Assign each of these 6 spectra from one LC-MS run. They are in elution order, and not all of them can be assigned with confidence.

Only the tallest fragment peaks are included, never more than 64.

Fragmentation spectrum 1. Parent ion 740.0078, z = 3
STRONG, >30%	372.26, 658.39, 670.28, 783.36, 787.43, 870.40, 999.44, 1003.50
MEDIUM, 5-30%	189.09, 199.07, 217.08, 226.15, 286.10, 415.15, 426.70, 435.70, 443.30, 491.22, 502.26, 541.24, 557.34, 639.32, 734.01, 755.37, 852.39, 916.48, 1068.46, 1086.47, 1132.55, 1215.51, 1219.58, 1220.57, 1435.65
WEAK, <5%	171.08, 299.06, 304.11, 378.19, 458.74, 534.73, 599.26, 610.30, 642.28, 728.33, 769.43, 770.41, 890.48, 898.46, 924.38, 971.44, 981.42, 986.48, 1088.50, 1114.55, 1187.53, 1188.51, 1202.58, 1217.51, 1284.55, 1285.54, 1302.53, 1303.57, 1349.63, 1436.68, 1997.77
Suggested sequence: (-17.03)-QGRSEEISESESEETNAPKK 99%
Error: -0.8 ppm; Matched intensity: 88%; Backbone bonds with an ion: 13 of 19; Source protein: Atrophin-1 (ATN1, P54259)
Peak annotations:
189.09	internal SE-CO
199.07	internal SE-H2O
217.08	internal SE
226.15	internal PK
286.10	internal SES-H2O
304.11	internal SES
372.26	y3
426.70	b8-H2O++
435.70	b8++
443.30	y4
458.74	y8++
491.22	b9-H2O++
502.26	y9++
534.73	b10-H2O++
541.24	b5
557.34	y5
599.26	b11-H2O++
610.30	y11++
642.28	a6
658.39	y6
670.28	b6
734.01	prec-H2O+++
755.37	a7
769.43	y7-H2O
783.36	b7
787.43	y7
852.39	b8-H2O
870.40	b8
898.46	y8-H2O
916.48	y8
971.44	a9
981.42	b9-H2O
986.48	y9-NH3
999.44	b9
1003.50	y9
1068.46	b10-H2O
1086.47	b10
1132.55	y10
1215.51	b11
1219.58	y11
1435.65	y13

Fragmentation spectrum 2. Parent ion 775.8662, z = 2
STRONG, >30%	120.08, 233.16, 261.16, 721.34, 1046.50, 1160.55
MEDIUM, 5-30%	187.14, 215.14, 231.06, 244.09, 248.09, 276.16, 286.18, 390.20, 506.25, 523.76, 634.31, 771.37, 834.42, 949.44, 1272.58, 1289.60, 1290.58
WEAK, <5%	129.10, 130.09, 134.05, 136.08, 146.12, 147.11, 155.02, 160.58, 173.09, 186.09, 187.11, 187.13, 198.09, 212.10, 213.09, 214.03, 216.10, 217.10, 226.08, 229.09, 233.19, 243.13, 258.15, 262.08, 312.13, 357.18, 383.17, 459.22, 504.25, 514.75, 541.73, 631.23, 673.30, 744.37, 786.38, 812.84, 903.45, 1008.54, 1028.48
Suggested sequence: FLENPDLSQTEEK with an M+1 precursor 50%; or FLEN(+0.98)PDLSQTEEK 35%
Source protein: Ribosome assembly protein METTL17, mitochondrial (METTL17, Q9H7H0)
Peak annotations, taking the likeliest candidate:
120.08	imm(F)
129.10	y1-H2O
130.09	y1-NH3
147.11	y1
198.09	internal SQ-H2O
212.10	internal NP
213.09	internal PD
215.14	internal LE-CO
216.10	internal SQ
226.08	internal EN-H2O
233.16	a2
243.13	internal LE
244.09	internal EN
258.15	y2-H2O
261.16	b2
276.16	y2
357.18	internal LEN
390.20	b3
504.25	b4
506.25	y4
514.75	y9-H2O++
523.76	y9++
634.31	y5
721.34	y6
834.42	y7
949.44	y8
1046.50	y9
1160.55	y10
1289.60	y11

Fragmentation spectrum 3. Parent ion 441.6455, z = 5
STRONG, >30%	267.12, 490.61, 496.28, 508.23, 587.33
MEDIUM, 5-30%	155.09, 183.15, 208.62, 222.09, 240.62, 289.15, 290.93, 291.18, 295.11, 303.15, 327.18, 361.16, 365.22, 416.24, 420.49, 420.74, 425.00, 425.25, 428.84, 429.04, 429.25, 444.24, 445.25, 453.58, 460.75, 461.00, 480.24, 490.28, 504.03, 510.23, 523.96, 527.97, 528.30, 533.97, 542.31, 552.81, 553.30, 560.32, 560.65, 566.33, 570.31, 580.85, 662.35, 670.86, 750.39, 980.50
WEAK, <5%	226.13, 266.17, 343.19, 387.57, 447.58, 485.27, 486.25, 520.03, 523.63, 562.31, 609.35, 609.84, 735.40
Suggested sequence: M(+15.99)RGFPLGGPDRRLRVDFAK 90%
Error: +5.2 ppm; Matched intensity: 42%; Backbone bonds with an ion: 8 of 18; Source protein: Putative RNA-binding protein 15B (RBM15B, Q8NDT2)
Peak annotations:
240.62	y4++
303.15	b5++
361.16	b3
365.22	y3
387.57	y9+++
416.24	y7-NH3++
428.84	prec-CH4SO^5
429.04	prec-CH4SO^5 M+1
429.25	prec-CH4SO^5 M+2
444.24	b4-CH4SO
480.24	y4
496.28	y13+++
508.23	b4
533.97	y14+++
566.33	y15+++
580.85	y9++
735.40	y6
980.50	b10-CH4SO

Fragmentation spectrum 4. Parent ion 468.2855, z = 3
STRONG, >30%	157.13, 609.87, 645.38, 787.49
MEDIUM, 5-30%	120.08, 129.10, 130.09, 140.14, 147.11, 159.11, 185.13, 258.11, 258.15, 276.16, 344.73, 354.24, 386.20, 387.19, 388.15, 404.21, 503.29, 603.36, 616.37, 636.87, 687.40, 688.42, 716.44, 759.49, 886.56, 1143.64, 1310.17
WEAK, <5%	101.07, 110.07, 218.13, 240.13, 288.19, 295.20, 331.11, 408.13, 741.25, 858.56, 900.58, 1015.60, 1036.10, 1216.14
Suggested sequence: IALRYVALVQEK 99%
Error: +0.2 ppm; Matched intensity: 75%; Backbone bonds with an ion: 8 of 11; Source protein: Coatomer subunit beta (COPB1, P53618)
Peak annotations:
101.07	imm(Q)
129.10	y1-H2O
130.09	y1-NH3
147.11	y1
157.13	a2
185.13	b2
258.11	internal QE
258.15	y2-H2O
276.16	y2
386.20	y3-H2O
387.19	y3-NH3
404.21	y3
503.29	y4
609.87	y10++
616.37	y5
636.87	y11-NH3++
645.38	y11++
687.40	y6
716.44	b6
759.49	a7
787.49	b7
900.58	b8

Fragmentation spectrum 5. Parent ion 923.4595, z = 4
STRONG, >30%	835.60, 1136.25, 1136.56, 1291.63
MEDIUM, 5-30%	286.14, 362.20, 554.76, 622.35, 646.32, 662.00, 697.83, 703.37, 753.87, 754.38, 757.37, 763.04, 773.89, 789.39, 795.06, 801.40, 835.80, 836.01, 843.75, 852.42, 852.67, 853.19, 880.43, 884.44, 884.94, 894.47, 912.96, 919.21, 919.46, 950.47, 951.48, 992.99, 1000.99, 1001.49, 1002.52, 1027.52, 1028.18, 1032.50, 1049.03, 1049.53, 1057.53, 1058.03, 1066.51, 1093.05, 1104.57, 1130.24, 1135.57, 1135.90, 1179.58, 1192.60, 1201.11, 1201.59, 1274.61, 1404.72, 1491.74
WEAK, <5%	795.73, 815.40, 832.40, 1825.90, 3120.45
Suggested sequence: (+43.01)-LEPTQGHRTSENLALTGVDHSLPQDGSNAFISQK 90%
Error: +1.5 ppm; Matched intensity: 54%; Backbone bonds with an ion: 14 of 33; Source protein: Cyclin-T1 (CCNT1, O60563)
Peak annotations:
286.14	b2
362.20	y3
622.35	y5
646.32	y12++
753.87	b13++
754.38	b13++ M+1
763.04	b21+++
789.39	b14++
884.44	y33++++
894.47	y8
912.96	y17-H2O++
919.21	prec-NH3++++
919.46	prec-NH3++++ M+1
950.47	y18++
951.48	y9
1000.99	y19++
1001.49	y19++ M+1
1049.03	y20-NH3++
1057.53	y20++
1058.03	y20++ M+1
1066.51	y10
1093.05	y21++
1135.90	y32+++
1274.61	y12-NH3
1291.63	y12
1404.72	y13
1491.74	y14
1825.90	y17-NH3

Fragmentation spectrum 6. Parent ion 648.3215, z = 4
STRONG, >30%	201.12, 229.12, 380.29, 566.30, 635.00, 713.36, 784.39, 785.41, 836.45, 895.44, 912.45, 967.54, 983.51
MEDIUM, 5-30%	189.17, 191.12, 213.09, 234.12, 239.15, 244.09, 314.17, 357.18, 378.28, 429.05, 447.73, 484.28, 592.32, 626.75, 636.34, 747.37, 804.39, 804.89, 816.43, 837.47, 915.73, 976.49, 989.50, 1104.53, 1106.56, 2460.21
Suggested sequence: DIEPRTTYQIENFAQAFGSQFK 90%
Error: +2.7 ppm; Matched intensity: 59%; Backbone bonds with an ion: 8 of 21; Source protein: Zinc finger protein 281 (ZNF281, Q9Y2X9)
Peak annotations:
201.12	a2
229.12	b2
244.09	internal EN
357.18	y6++
447.73	y8-H2O++
566.30	y5
713.36	y6
784.39	y7
804.39	b13++
804.89	b13++ M+1
895.44	y8-NH3
912.45	y8
976.49	b8
983.51	y9
1104.53	b9

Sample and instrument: The sample comes from Homo sapiens. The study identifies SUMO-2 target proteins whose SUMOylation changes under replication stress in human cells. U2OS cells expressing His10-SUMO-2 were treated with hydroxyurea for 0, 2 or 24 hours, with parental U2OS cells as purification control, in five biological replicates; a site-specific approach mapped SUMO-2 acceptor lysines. The sample: strain: U2OS; extract: His10-SUMO-2 conjugate purification (denaturing). The digestion used trypsin. The spectra were recorded with HCD fragmentation.